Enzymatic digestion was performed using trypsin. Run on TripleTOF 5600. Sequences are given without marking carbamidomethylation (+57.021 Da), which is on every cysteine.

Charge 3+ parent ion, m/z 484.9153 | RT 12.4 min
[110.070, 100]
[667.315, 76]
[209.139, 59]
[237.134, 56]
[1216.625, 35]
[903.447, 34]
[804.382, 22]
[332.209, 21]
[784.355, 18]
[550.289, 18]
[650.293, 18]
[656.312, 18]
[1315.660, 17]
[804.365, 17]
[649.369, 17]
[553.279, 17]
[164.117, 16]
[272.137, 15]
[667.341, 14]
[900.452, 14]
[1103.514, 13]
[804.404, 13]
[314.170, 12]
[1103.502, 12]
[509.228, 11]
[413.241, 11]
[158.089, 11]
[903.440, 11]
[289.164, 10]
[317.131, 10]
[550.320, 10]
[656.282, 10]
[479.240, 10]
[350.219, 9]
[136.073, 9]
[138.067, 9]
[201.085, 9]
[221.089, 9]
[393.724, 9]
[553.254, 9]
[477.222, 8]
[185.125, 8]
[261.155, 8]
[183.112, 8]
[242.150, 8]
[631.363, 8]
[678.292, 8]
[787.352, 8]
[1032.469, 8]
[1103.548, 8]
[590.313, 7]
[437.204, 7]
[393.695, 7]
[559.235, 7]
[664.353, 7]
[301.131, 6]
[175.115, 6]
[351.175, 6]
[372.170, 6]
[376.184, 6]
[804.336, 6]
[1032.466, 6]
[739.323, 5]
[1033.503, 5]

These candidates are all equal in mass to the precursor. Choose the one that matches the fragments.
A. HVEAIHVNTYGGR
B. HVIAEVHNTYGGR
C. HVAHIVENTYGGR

Best fit: B

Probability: 99%
Peak identities:
  289.16 y3
  553.28 y5
  667.32 y6
  804.38 y7
  903.44 y8
  1032.47 y9
  1103.51 y10
  1216.63 y11
  1315.66 y12
  237.13 b2
  350.22 b3
  550.29 b5
  649.37 b6
  393.72 b7++
  900.45 b8
  272.14 y3-NH3
  650.29 y6-NH3
  787.35 y7-NH3
  332.21 b3-H2O
  631.36 b6-H2O
  209.14 a2
  479.24 precursor-NH3+++
  201.09 int AE
  314.17 int IAE
  351.18 int VHN
  413.24 int VIAE
  110.07 imm(H)
  136.07 imm(Y)